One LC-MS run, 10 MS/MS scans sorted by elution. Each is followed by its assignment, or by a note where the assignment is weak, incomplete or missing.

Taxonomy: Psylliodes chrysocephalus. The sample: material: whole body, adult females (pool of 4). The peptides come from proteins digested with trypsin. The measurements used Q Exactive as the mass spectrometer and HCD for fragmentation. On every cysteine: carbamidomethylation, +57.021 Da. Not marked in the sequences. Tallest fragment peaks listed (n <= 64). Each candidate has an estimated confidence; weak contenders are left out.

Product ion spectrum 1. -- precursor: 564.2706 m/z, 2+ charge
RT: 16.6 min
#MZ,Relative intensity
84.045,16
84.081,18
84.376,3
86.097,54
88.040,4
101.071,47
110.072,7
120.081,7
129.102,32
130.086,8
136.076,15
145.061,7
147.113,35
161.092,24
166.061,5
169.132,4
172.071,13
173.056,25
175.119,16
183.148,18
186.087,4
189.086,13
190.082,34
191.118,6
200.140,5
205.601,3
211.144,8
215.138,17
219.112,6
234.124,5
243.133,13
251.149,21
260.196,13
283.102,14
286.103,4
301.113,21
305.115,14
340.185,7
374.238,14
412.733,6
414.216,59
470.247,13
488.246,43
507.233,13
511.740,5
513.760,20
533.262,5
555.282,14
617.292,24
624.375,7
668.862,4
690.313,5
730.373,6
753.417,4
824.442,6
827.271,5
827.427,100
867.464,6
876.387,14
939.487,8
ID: DGQPIEPSER
Match probability: 95%
Formula: C46H74N14O19; Theoretical neutral mass: 1126.5255 Da; Cleavages seen: 6 of 9; Precursor neutral mass: 1126.527 Da
Matched peaks:
84.045 → immonium E-H2O
86.097 → immonium L/I
88.040 → a_1
101.071 → immonium Q
145.061 → a_2
173.056 → b_2
175.119 → y_1
283.102 → b_3-H2O
301.113 → b_3
340.185 → int(PIE)
414.216 → y_7++
488.246 → y_4
617.292 → y_5
730.373 → y_6
827.427 → y_7

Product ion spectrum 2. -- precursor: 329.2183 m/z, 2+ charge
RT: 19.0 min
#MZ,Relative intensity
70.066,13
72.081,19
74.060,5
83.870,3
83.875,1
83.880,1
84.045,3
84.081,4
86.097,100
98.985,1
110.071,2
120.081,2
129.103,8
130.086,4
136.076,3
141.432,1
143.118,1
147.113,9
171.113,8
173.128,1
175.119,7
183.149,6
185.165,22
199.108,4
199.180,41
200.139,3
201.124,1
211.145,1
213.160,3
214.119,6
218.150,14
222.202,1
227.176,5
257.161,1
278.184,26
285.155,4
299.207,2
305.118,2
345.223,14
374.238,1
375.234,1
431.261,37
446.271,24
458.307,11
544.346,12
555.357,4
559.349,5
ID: LLGGVAK
Match probability: 85%
Formula: C30H56N8O8; Theoretical neutral mass: 656.4221 Da; Cleavages seen: 5 of 6; Precursor neutral mass: 656.422 Da
Matched peaks:
72.081 → immonium V
84.081 → immonium K-NH3
86.097 → immonium L/I
129.103 → y_1-H2O
130.086 → y_1-NH3
143.118 → int(LG-CO)
147.113 → y_1
171.113 → int(LG)
199.180 → a_2
200.139 → y_2-H2O
201.124 → y_2-NH3
214.119 → int(GGV)
218.150 → y_2
227.176 → b_2
285.155 → int(GGVA)
299.207 → y_3-H2O
374.238 → y_4
431.261 → y_5
544.346 → y_6

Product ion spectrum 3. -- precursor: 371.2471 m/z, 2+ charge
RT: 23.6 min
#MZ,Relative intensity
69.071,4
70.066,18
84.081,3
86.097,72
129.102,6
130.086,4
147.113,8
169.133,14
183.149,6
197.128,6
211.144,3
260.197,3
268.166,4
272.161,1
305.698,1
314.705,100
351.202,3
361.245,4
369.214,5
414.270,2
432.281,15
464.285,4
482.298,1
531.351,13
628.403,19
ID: IPVATLK
Match probability: 95%
Formula: C35H64N8O9; Theoretical neutral mass: 740.4796 Da; Cleavages seen: 6 of 6; Precursor neutral mass: 740.480 Da
Matched peaks:
70.066 → immonium P
84.081 → immonium K-NH3
86.097 → immonium L/I
129.102 → y_1-H2O
130.086 → y_1-NH3
147.113 → y_1
169.133 → int(PV-CO)
183.149 → a_2
197.128 → int(PV)
211.144 → b_2
260.197 → y_2
268.166 → int(PVA)
272.161 → int(VAT)
305.698 → y_6-H2O++
314.705 → y_6++
361.245 → y_3
369.214 → int(PVAT)
414.270 → y_4-H2O
432.281 → y_4
464.285 → b_5-H2O
482.298 → b_5
531.351 → y_5
628.403 → y_6

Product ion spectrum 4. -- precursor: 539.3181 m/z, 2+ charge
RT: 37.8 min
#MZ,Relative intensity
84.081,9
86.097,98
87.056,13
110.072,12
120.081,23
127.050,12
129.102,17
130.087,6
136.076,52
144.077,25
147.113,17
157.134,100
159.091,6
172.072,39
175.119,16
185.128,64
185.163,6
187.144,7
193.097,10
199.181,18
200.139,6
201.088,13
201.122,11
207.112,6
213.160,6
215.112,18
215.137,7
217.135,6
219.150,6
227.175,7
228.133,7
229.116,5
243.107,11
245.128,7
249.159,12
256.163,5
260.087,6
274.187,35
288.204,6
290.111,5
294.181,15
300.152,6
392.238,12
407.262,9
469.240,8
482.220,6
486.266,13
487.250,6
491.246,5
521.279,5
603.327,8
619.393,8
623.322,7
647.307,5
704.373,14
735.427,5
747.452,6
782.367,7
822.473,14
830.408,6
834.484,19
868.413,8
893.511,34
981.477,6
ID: ALASNTIIFK
Match probability: 85%
Formula: C50H84N12O14; Theoretical neutral mass: 1076.6230 Da; Cleavages seen: 6 of 9; Precursor neutral mass: 1076.622 Da
Matched peaks:
84.081 → immonium K-NH3
86.097 → immonium L/I
87.056 → immonium N
120.081 → immonium F
129.102 → y_1-H2O
130.087 → y_1-NH3
147.113 → y_1
157.134 → a_2
185.128 → b_2
187.144 → int(TI-CO)
199.181 → int(II-CO)
215.137 → int(TI)
227.175 → int(II)
256.163 → b_3
294.181 → y_2
407.262 → y_3
735.427 → y_6
822.473 → y_7
893.511 → y_8

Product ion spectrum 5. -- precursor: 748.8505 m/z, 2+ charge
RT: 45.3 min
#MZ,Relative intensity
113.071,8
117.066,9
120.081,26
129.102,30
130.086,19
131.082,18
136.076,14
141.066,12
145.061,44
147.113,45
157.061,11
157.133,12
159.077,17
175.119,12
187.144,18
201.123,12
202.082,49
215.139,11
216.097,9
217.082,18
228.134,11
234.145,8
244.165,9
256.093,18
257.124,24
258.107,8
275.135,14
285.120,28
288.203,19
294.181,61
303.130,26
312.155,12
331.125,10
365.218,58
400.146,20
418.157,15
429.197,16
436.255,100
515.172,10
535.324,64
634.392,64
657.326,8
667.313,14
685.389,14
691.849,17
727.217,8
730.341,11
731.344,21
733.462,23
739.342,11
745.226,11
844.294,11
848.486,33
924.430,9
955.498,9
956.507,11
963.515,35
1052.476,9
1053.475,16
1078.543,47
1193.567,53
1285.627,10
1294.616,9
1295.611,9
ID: no peptide assigned
Precursor neutral mass: 1495.686 Da

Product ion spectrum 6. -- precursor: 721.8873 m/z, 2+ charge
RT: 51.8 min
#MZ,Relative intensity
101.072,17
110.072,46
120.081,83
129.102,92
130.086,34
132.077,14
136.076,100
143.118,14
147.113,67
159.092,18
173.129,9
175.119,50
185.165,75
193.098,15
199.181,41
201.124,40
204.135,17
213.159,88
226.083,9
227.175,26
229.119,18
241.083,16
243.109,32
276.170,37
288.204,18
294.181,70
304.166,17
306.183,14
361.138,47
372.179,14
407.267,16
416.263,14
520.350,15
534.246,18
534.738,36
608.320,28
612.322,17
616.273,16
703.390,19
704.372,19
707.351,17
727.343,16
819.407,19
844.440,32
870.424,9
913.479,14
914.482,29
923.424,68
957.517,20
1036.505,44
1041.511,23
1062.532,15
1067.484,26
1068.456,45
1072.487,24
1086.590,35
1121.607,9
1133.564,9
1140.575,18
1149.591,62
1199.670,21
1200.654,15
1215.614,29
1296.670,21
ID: (-17.03)-QGIREPSGDLLFK
Match probability: 65%
Precursor neutral mass: 1441.760 Da
Matched peaks:
101.072 → immonium Q
120.081 → immonium F
129.102 → y_1-H2O
130.086 → y_1-NH3
147.113 → y_1
276.170 → y_2-H2O
294.181 → y_2
407.267 → y_3
520.350 → y_4
923.424 → b_9
1036.505 → b_10
1149.591 → b_11
1296.670 → b_12

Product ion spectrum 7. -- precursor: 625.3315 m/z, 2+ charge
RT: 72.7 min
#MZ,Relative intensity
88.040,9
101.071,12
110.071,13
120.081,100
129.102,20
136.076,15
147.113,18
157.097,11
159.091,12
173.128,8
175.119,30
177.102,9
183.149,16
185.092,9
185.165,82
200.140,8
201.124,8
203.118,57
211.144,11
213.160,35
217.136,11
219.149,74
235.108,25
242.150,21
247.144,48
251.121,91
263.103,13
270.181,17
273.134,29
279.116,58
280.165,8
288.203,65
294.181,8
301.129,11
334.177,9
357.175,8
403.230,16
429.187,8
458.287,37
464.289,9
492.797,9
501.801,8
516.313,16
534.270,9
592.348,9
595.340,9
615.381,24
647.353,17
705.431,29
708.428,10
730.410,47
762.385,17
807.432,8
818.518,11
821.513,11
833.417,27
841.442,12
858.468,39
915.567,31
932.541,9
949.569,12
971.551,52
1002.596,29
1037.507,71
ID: VLGFADLMLDR
Match probability: 95%
Formula: C56H92N14O16S; Theoretical neutral mass: 1248.6536 Da; Cleavages seen: 8 of 10; Precursor neutral mass: 1248.648 Da
Matched peaks:
88.040 → immonium D
120.081 → immonium F
175.119 → y_1
185.165 → a_2
213.160 → b_2
270.181 → b_3
403.230 → y_3
534.270 → y_4
647.353 → y_5
762.385 → y_6
833.417 → y_7
1037.507 → y_9
Probable second peptide in the scan: VFSPILQGLFK/2 at m/z 624.87, with y_1 147.113, b_2 247.144, y_2 294.181, b_3 334.177, y_4 464.289, y_5 592.348, y_6 705.431, y_7 818.518, y_8 915.567, y_9 1002.596

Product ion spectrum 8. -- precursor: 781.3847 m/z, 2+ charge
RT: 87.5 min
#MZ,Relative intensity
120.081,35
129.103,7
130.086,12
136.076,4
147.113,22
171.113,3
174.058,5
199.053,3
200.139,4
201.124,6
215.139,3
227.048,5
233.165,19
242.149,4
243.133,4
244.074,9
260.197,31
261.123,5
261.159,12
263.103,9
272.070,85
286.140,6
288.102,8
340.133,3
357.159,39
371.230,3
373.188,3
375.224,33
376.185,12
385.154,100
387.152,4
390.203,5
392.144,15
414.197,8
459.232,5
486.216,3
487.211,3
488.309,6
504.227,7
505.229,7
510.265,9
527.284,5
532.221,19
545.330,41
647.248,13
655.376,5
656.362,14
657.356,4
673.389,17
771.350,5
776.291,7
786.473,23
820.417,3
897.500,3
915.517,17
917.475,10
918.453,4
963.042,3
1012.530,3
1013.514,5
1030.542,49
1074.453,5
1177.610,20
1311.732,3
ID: no confident match
Precursor neutral mass: 1560.755 Da

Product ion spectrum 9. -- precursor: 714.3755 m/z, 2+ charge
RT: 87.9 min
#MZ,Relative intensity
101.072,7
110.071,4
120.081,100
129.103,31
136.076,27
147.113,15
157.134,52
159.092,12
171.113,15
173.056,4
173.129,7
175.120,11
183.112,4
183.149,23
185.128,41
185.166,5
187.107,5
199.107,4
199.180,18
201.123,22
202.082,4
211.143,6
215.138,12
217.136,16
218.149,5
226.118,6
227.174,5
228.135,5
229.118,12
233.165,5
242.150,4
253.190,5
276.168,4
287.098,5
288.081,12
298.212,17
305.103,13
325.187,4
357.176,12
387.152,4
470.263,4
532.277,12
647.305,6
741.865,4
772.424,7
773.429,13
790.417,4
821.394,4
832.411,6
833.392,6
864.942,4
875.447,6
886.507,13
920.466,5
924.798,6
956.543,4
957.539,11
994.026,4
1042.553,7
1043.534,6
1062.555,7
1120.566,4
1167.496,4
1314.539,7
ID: not identified
Precursor neutral mass: 1426.736 Da

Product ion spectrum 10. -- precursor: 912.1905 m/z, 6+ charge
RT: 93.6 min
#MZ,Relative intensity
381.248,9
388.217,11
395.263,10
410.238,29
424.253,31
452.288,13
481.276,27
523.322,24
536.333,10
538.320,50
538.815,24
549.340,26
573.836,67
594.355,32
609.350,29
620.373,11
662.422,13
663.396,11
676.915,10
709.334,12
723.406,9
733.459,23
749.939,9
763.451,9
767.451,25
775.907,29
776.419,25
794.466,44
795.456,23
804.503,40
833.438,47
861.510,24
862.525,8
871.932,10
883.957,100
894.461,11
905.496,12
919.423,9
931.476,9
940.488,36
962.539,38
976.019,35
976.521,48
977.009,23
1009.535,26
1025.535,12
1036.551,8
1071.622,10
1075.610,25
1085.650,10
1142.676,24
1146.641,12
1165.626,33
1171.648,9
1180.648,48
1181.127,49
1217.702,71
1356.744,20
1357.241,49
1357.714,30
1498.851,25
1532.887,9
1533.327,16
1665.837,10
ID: unassigned
Precursor neutral mass: 5467.099 Da